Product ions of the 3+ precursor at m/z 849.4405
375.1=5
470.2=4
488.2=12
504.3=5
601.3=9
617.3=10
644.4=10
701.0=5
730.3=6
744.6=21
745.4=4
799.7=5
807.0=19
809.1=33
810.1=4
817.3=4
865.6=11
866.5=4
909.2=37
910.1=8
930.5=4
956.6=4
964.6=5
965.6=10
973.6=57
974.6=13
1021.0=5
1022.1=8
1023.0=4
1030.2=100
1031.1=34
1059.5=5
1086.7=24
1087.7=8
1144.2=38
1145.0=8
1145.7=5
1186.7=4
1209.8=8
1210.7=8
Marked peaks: 504.3 y4, 617.3 y5 +L, 644.4 y11(2+), 701.0 y12(2+) +L, 744.6 y13(2+) +S, 809.1 y14(2+) +E, 865.6 y15(2+) +I, 909.2 y16(2+) +S, 973.6 y17(2+) +E, 1030.2 y18(2+) +I, 1144.2 y20(2+) +DI, 1209.8 y21(2+) +M, 807.0 y21(3+), 488.2 b5, 601.3 b6 +I, 730.3 b7 +E, 817.3 b8 +S, 930.5 b9 +I, 1059.5 b10 +E, 965.6 b18(2+), 1022.1 b19(2+) +L, 1186.7 b22(2+) +ELS, 964.6 y17-H2O(2+), 1021.0 y18-H2O(2+), 470.2 b5-H2O, 956.6 b18-H2O(2+), 1086.7 b20(2+) or y19(2+)
Hits:
#1 GAMDIIESIESLNDVKDVLELSR [confident, 99%]
Share of listed intensity explained: 81%
Backbone bonds with an ion: 13 of 22
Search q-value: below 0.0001
Taxon: Eubacterium limosum
Residues whose order the peaks leave open: G1-A2, D4-I5, N13-V18, E20-S22

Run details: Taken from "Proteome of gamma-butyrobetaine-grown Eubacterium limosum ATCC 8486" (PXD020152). The material is from Eubacterium limosum. The sample: strain: ATCC 8486; genome: CP019962.1; material: cells; treatment: gamma-butyrobetaine as growth substrate; dose: 50 mM; medium: defined anaerobic low salt medium. Cleaved with trypsin. Mass spectrometer used: Orbitrap Fusion. Fragment masses are of low resolution, good to about 0.5 m/z.